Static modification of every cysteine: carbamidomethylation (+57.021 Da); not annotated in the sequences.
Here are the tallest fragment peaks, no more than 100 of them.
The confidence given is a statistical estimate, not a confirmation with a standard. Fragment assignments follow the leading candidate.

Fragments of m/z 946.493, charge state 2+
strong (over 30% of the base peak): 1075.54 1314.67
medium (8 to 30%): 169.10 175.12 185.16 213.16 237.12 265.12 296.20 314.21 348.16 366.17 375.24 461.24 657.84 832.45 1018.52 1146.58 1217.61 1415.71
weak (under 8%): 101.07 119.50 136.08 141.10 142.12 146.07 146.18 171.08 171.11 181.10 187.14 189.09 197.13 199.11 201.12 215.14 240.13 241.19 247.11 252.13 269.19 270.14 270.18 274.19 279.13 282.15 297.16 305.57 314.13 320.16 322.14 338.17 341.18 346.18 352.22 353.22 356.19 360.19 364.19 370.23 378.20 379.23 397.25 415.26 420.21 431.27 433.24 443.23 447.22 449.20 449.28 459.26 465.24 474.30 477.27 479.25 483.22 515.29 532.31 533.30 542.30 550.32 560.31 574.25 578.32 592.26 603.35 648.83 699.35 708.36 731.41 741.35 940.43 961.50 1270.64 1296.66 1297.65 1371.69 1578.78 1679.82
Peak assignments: 101.07 [Imm-Q]; 136.08 [Imm-Y]; 141.10 [internal PA-CO]; 169.10 [internal PA]; 171.11 [internal TP-CO]; 175.12 [y1]; 181.10 [internal TP-H2O]; 185.16 [a2]; 199.11 [internal TP]; 201.12 [internal VT]; 213.16 [b2]; 237.12 [internal TY-CO]; 240.13 [internal PAA]; 247.11 [internal TY-H2O]; 252.13 [internal TPA-H2O]; 265.12 [internal TY]; 270.14 [internal TPA]; 274.19 [y2]; 296.20 [b3-H2O]; 297.16 [internal PAAG]; 314.21 [b3]; 341.18 [internal TPAA]; 346.18 [internal VTY-H2O]; 348.16 [internal TYT-H2O]; 364.19 [internal VTY]; 366.17 [internal TYT]; 375.24 [y3]; 449.28 [a4]; 459.26 [b4-H2O]; 465.24 [internal VTYT]; 474.30 [y4]; 477.27 [b4]; 483.22 [internal PAAGGE]; 550.32 [a5]; 560.31 [b5-H2O]; 578.32 [b5]; 603.35 [y5]; 648.83 [y13-H2O++]; 657.84 [y13++]; 699.35 [y14-H2O++]; 708.36 [y14++]; 731.41 [y6]; 832.45 [y7]; 961.50 [y8]; 1018.52 [y9]; 1075.54 [y10]; 1146.58 [y11]; 1217.61 [y12]; 1296.66 [y13-H2O]; 1297.65 [y13-NH3]; 1314.67 [y13]; 1415.71 [y14]; 1578.78 [y15]; 1679.82 [y16]
ID: LVTYTPAAGGETQEVTVR
Estimated probability: 99%
PTMs: none
Calculated mass: 1890.9687 Da
Matched intensity: 80%
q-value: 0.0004
Residues the ladder does not order: L1-V2

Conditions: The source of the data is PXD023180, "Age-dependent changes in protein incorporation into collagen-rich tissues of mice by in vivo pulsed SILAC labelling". The specimen is from Mus musculus. Experimental condition: treatment: pulsed SILAC heavy lysine diet. The enzyme used for digestion was trypsin. Fragmentation: HCD.